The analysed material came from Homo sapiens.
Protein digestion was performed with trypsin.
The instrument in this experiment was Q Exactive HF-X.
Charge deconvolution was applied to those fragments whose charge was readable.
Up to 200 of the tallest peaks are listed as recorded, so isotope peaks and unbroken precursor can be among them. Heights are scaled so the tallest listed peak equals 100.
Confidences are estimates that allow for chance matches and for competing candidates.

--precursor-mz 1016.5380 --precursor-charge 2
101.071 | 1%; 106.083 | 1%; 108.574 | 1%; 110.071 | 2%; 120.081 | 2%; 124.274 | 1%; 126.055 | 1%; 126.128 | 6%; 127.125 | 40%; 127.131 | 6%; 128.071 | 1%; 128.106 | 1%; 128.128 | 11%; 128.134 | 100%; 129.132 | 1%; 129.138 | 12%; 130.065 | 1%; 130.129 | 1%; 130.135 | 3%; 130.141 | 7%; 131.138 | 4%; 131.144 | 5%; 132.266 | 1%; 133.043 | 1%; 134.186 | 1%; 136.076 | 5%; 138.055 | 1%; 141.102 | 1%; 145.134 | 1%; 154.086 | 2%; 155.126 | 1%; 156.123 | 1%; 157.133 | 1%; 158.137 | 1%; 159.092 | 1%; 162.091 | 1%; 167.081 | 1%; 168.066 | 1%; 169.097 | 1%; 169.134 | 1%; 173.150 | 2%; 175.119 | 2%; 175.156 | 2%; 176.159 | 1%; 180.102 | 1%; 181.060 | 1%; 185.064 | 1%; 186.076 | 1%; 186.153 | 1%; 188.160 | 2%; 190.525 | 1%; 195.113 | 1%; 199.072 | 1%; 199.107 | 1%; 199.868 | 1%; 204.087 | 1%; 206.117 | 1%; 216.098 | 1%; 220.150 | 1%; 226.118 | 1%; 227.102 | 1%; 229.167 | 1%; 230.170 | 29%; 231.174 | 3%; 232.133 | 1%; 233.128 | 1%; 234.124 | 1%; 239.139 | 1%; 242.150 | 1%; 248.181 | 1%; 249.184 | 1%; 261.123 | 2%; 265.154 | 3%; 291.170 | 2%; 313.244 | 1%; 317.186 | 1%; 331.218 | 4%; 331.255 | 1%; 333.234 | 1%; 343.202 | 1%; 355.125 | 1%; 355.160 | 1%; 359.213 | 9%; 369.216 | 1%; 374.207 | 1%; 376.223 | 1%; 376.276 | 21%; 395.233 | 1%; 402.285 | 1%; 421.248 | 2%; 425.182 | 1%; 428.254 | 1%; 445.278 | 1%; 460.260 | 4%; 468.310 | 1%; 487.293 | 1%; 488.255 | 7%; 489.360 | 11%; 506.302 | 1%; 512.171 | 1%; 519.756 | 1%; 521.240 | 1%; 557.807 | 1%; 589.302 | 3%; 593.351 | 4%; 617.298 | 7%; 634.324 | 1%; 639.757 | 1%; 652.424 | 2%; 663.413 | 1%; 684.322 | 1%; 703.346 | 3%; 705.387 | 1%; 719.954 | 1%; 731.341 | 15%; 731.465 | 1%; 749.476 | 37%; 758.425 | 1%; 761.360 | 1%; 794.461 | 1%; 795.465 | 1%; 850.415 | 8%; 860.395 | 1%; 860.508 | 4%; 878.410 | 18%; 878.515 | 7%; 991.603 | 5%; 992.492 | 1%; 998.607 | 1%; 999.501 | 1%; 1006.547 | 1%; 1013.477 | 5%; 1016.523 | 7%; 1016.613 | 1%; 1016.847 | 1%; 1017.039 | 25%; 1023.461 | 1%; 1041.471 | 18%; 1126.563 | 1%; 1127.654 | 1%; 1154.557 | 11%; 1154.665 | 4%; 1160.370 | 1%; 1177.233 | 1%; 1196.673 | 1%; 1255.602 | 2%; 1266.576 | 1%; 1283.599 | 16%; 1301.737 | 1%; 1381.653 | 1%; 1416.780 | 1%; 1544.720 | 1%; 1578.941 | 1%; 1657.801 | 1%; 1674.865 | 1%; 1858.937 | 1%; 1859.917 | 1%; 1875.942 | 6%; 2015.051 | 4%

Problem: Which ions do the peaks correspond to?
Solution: y(1)+ = 376.276; y(2)+ = 489.360; y(3)+ = 652.424; y(4)+ = 749.476; y(5)+ = 878.515; y(6)+ = 991.603; y(7)+ = 1154.665; y(8)+ = 1301.737; b(1)+ = 359.213; b(2)+ = 488.255; b(3)+ = 617.298; b(4)+ = 731.341; b(5)+ = 878.410; b(6)+ = 1041.471; b(7)+ = 1154.557; b(8)+ = 1283.599; y(4)-H2O+ = 731.465; y(5)-H2O+ = 860.508; b(5)-H2O+ = 860.395; b(6)-H2O+ = 1023.461; b(8)-NH3+ = 1266.576; a(1)+ = 331.218; a(2)+ = 460.260; a(3)+ = 589.302; a(4)+ = 703.346; a(5)+ = 850.415; a(6)+ = 1013.477; a(7)+ = 1126.563; a(8)+ = 1255.602; internal-EP-CO = 199.107; internal-EP = 227.102; internal-PY-CO = 233.128; internal-PY = 261.123; internal-PYL = 374.207; internal-NFY = 425.182; Imm-F = 120.081; Imm-Y = 136.076; tag ion = 230.170; tag reporter = 126.128; tag reporter = 127.125; tag reporter = 127.131; tag reporter = 128.128; tag reporter = 128.134; tag reporter = 129.132; tag reporter = 129.138; tag reporter = 130.129; tag reporter = 130.135; tag reporter = 130.141; tag reporter = 131.138; tag reporter = 131.144; tag ion M+1 = 231.174

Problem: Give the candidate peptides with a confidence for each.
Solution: [TMT6plex]-EEENFYLEPYLK[TMT6plex]
Confidence: high, 99%
Also possible: none

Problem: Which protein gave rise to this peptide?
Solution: Cytochrome b-c1 complex subunit 7 (UQCRB, P14927), residues 85 to 96.